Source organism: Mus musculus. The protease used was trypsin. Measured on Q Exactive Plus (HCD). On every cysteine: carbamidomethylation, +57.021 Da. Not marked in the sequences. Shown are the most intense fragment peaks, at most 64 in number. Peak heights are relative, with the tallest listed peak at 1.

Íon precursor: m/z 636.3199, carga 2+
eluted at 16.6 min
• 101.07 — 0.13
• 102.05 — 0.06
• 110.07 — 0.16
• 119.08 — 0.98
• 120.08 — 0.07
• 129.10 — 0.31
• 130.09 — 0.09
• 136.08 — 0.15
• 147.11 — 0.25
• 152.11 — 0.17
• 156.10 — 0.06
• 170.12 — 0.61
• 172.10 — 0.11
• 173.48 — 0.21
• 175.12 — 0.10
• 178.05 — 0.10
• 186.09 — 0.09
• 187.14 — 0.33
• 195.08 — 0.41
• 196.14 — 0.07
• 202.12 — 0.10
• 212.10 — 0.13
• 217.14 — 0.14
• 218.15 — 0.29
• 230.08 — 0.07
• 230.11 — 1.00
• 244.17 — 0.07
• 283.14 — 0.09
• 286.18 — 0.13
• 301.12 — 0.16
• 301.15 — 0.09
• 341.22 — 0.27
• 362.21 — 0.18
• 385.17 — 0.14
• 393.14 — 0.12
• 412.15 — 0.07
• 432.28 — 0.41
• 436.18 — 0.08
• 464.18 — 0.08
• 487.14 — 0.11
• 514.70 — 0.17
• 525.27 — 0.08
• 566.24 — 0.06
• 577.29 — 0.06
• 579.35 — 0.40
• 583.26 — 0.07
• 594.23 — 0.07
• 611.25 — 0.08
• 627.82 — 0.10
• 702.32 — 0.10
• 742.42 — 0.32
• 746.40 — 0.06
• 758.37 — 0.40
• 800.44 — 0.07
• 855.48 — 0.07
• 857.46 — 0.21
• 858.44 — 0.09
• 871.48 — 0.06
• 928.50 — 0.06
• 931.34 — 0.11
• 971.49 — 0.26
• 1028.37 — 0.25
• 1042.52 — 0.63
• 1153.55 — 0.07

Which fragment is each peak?
ion	m/z
y1	147.11
y2	218.15
y3	432.28
y4	579.35
y5	742.42
y6	857.46
y7	971.49
y8	1042.52
b2	230.11
b3	301.15
y1-H2O	129.10
y1-NH3	130.09
y9-NH3	1153.55
y9-NH3++	577.29
b2-H2O	212.10
b3-H2O	283.14
a2	202.12
internal AND	301.12
internal NDY	393.14
internal ANDY	464.18
internal YFK(+86.04)	525.27
immonium Q	101.07
immonium F	120.08
immonium Y	136.08

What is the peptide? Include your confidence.
1) TQANDYFK(+86.04)AK (0.90)

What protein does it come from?
Serine/threonine-protein phosphatase 5 (Ppp5c, Q60676), residues 33 to 42.